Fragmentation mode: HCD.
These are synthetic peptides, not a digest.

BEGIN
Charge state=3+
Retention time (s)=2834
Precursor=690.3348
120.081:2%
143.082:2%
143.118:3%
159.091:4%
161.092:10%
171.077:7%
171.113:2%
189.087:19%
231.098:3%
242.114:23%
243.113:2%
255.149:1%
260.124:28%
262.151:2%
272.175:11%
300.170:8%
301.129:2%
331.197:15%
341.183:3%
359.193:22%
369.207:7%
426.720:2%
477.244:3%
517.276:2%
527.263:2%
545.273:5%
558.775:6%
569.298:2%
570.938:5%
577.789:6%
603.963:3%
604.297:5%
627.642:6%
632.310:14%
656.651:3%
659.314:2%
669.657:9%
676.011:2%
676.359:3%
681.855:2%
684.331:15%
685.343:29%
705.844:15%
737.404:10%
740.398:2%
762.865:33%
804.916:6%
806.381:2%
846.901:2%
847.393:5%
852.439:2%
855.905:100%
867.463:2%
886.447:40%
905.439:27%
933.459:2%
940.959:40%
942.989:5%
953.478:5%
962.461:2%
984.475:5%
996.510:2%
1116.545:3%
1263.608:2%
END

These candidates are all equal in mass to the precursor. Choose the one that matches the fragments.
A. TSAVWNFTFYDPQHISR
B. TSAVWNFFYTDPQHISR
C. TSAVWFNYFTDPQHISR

B.

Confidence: 99%
Peak labels:
120.08	imm. F
143.12	int(AV-CO)
159.09	imm. W
161.09	a2
171.08	b2-H2O
171.11	int(AV)
189.09	b2
242.11	b3-H2O
260.12	b3
262.15	y2
301.13	int(WN)
331.20	a4
341.18	b4-H2O
359.19	b4
369.21	y6++
426.72	y7++
477.24	y8++
517.28	a5
527.26	b5-H2O
545.27	b5
558.78	y9++
603.96	y14+++
604.30	y14+++ isotope
627.64	y15+++
632.31	y10++
656.65	y16+++
659.31	b6
684.33	precursor-H2O+++
705.84	y11++
737.40	y6
762.87	y12++
806.38	b7
846.90	y13-H2O++
847.39	y13-NH3++
852.44	y7
855.91	y13++
905.44	y14++
940.96	y15++
953.48	y8
984.48	y16++
1116.55	y9
1263.61	y10